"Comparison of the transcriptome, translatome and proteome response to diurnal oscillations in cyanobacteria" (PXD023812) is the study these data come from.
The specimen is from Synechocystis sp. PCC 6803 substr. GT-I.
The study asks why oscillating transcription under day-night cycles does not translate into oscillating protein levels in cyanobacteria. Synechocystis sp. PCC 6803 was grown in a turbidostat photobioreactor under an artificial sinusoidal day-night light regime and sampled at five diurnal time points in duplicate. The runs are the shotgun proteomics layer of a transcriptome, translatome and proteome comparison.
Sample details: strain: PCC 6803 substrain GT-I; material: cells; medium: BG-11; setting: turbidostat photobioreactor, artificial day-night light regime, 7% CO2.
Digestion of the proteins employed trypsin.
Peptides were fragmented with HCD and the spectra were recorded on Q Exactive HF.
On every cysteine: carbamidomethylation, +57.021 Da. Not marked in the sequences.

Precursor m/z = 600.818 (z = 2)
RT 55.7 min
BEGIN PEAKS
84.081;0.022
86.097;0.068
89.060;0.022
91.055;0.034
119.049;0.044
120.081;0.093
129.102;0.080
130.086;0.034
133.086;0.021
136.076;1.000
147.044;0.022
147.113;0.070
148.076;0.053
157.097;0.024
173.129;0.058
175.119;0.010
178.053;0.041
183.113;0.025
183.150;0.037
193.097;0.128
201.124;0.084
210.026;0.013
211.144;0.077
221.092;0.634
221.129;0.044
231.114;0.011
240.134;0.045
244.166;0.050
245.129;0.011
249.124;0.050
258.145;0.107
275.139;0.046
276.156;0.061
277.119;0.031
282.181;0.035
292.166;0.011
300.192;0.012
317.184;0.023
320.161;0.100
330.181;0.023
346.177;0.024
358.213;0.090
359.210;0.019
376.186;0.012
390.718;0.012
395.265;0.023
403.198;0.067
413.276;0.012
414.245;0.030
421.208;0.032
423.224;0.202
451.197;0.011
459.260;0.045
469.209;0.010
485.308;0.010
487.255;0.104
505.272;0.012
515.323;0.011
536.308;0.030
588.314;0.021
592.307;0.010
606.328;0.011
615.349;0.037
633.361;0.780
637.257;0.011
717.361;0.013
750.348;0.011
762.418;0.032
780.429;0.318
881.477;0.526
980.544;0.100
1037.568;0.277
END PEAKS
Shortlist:
* YGVTFPLFEK, 99%
PTMs: none
Bond coverage: 9 of 9
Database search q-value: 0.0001
Organism: Synechocystis sp.
Order taken from the database: none
What each peak is:
136.08	Imm-Y
633.36	y5
221.09	b2
881.48	y7
780.43	y6
1037.57	y9
423.22	y3
193.10	a2
258.15	y2-18
487.26	internal PLFE
980.54	y8
320.16	b3
120.08	Imm-F
358.21	internal FPL
201.12	internal VT
129.10	y1-18
211.14	internal PL
147.11	y1
86.10	Imm-L/I
403.20	b4-18
276.16	y2
173.13	internal VT-28
249.12	internal TF
459.26	internal TFPL
221.13	internal TF-28
183.15	internal PL-28
615.35	y5-18
130.09	y1-17
762.42	y6-18
421.21	b4
277.12	internal FE
536.31	y4
183.11	internal VT-18
157.10	internal GV
346.18	internal TFP
317.18	y5^2+
84.08	Imm-K-17
390.72	y6^2+
231.11	internal TF-18
245.13	internal FP
292.17	a3
592.31	p-17^2+